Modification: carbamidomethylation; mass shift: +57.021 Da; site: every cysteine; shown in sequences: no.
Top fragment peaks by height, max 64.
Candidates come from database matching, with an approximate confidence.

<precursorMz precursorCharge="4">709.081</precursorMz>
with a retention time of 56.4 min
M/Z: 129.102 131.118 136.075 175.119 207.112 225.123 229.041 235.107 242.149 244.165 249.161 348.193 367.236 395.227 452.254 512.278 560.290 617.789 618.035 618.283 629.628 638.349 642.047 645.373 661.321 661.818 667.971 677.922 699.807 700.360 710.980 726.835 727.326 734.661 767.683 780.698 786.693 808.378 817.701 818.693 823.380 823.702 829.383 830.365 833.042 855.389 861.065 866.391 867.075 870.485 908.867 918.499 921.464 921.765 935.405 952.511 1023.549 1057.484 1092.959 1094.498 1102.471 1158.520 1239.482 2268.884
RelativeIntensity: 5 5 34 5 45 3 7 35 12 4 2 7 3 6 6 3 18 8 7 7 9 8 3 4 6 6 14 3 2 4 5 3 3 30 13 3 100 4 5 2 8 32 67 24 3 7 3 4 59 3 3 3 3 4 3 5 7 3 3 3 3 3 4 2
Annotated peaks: y1 = 175.12, y8²⁺ = 452.25, y10²⁺ = 560.29, y12²⁺ = 661.32, y13²⁺ = 726.84, y14²⁺ = 808.38, y16³⁺ = 629.63, y17³⁺ = 667.97, y18³⁺ = 710.98, y19³⁺ = 734.66, y20³⁺ = 767.68, y21³⁺ = 786.69, y22³⁺ = 829.38, y23³⁺ = 867.08, b2 = 235.11, b3 = 348.19, b20²⁺ = 1102.47, a2 = 207.11, int. LQ = 242.15, Y immonium = 136.08, y12²⁺+i = 661.82
Assignment: AYLQGVAEDRDYMSDSEVSSTRPTR (secure, 99%)
Bonds covered: 15 of 24
Species: Homo sapiens
Measured neutral mass: 2832.295 Da
Residues the ladder does not order: A1-Y2, R10-D11, S14-D15, S16-E17, V18-S20, T21-T24

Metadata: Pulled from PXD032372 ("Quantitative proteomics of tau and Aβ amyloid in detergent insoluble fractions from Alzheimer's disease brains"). organism=Homo sapiens. Conditions of this sample: material: frontal cortex; clinical group: Alzheimer's disease. The digesting enzyme was trypsin. Instrument: Orbitrap Eclipse (fragmentation by HCD).